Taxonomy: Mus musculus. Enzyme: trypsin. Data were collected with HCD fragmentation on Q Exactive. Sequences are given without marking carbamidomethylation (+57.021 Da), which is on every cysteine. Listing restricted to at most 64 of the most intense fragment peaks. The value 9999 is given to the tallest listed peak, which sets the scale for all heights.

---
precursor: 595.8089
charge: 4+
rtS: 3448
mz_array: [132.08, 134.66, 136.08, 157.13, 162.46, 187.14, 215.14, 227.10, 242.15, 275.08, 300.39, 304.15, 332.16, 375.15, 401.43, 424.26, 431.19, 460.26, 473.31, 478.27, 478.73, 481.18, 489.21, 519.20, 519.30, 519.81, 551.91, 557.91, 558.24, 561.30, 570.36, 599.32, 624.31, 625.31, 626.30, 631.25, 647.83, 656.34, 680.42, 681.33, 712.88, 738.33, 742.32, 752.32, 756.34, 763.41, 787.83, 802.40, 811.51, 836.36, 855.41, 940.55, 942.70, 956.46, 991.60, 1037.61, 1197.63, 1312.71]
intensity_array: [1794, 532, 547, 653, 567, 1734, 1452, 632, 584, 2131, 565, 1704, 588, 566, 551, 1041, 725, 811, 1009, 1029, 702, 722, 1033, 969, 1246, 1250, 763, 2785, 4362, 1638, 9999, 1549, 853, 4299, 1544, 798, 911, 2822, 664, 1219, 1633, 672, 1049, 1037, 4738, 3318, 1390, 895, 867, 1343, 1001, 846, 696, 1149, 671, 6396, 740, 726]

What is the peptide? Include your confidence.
{"KFTTM[Oxidation]MVTLNCPELQPPTKK": "fairly high", "KFTTMM[Oxidation]VTLNCPELQPPTKK": "very low"}

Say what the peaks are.
internal-TL-CO	187.14
internal-TL	215.14
internal-PE	227.10
internal-LQ	242.15
internal-NC	275.08
b5-H2O 2+	304.15
internal-PPTK	424.26
b4-H2O	460.26
y4	473.31
b4	478.27
b8 2+	478.73
internal-TTM[Oxidation]M	481.18
internal-TLNC	489.21
y9 2+	519.30
y9 2+ isotope	519.81
b5-CH4SO	561.30
y5	570.36
y10 2+	599.32
b5	625.31
y11-NH3 2+	647.83
y11 2+	656.34
y12 2+	712.88
b6-H2O	738.33
b6	756.34
y13 2+	763.41
y7	811.51
b7	855.41
y8	940.55
b8	956.46
y9	1037.61
y10	1197.63

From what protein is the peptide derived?
Gremlin-1 (Grem1, O70326), residues 148 to 167.

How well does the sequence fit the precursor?
We calculate m/z 595.8073, so the error is +2.7 ppm.

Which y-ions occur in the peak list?
y4, y5, y7, y8, y9, y10, y11, y12 and y13.

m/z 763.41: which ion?
Ion y13 2+ is the peak at m/z 763.41: the last 13 residues (TLNCPELQPPTKK), charge 2+.